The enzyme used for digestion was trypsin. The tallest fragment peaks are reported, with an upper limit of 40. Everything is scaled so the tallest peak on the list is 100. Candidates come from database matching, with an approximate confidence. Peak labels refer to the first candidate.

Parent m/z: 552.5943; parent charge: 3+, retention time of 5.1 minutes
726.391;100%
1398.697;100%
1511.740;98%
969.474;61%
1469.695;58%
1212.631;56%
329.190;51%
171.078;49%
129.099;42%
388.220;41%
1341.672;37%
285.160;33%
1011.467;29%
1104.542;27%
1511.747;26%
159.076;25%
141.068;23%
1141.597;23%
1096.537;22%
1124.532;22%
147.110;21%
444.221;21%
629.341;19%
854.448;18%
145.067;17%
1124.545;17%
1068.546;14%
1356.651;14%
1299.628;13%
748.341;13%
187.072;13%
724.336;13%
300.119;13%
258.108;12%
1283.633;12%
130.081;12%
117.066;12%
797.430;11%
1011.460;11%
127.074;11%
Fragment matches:
329.190 → y3
444.221 → y4
629.341 → y6
726.391 → y7
797.430 → y8
854.448 → y9
969.474 → y10
1068.546 → y11
1299.628 → y14
1356.651 → y15
1469.695 → y16
187.072 → b2
300.119 → b3
159.076 → a2
258.108 → internal-P(ox)GS
Proposed peptide: GEP(ox)GSSGVDGAPGKDGPR (85%); another sequence or form (15%)
PTMs: oxidation on P3
Formula: C66H106N22O28
Precursor error: +3.8 ppm
Cleavages seen: 11 of 17
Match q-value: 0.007
Neutral mass: 1654.761 Da